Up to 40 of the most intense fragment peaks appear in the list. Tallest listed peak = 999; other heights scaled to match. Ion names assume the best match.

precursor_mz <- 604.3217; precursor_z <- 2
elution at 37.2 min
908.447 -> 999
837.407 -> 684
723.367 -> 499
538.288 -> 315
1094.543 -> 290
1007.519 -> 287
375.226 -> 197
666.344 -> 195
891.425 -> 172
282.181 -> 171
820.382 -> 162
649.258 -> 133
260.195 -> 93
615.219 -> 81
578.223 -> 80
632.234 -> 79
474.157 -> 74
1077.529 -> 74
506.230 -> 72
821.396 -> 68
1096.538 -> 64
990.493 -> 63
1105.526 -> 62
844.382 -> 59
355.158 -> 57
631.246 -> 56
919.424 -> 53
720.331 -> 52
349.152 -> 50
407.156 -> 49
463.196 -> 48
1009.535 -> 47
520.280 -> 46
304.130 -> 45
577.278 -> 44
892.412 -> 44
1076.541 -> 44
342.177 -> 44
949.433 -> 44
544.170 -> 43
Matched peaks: y2 (260.195); y3 (375.226); y4 (538.288); y5 (666.344); y6 (723.367); y7 (837.407); y8 (908.447); y9 (1007.519); y10 (1094.543); y4-H2O (520.280); y7-NH3 (820.382); y8-NH3 (891.425); y9-NH3 (990.493); y10-H2O (1076.541); y10-NH3 (1077.529); b3-H2O (282.181); internal VANG (342.177); internal GQY (349.152); internal QYD (407.156); internal NGQY (463.196)
Top candidate: LSVANGQYDLK
Estimated confidence: toss-up
Could also be: LSVANGQYDIK [toss-up]
Observed mass: 1206.629 Da

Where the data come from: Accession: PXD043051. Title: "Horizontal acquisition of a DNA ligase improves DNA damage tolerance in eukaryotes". This one is from Adineta vaga. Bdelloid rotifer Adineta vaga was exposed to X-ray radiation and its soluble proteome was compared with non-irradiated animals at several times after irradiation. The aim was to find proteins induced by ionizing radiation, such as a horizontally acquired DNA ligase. Sample conditions: material: whole animal soluble protein extract. The digest was prepared with trypsin. The instrument in this experiment was timsTOF Pro.